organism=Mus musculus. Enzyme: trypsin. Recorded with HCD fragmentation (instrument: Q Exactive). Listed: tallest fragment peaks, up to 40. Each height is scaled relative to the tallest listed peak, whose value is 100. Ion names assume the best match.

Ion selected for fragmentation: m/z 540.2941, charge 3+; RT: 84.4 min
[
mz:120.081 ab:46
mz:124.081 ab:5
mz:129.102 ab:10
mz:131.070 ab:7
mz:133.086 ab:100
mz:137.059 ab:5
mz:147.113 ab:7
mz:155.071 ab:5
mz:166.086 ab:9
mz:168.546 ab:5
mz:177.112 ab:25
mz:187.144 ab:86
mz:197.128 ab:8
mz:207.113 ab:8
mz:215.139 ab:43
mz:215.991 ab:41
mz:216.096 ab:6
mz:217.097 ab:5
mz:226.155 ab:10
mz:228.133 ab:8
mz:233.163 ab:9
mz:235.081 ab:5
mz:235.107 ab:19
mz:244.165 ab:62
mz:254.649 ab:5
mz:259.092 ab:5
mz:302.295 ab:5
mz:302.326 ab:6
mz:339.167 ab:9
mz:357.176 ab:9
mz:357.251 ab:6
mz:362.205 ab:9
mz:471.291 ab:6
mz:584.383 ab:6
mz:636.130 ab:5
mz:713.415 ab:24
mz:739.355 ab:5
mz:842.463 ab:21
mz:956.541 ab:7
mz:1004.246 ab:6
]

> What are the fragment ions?
ion	m/z
immonium F	120.08
y1-H2O	129.10
y1	147.11
a2	187.14
b2-H2O	197.13
FS-CO internal	207.11
b2	215.14
SQ internal	216.10
FS-H2O internal	217.10
y2-H2O	226.16
LN internal	228.13
FS internal	235.11
y2	244.17
EE internal	259.09
ELN-H2O internal	339.17
ELN internal	357.18
y3	357.25
b3	362.21
y4	471.29
y5	584.38
y6	713.42
y7	842.46

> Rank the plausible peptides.
* TLFSSQIEELNLPK: 99%

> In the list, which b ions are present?
b2 and b3.

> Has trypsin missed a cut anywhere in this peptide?
Zero.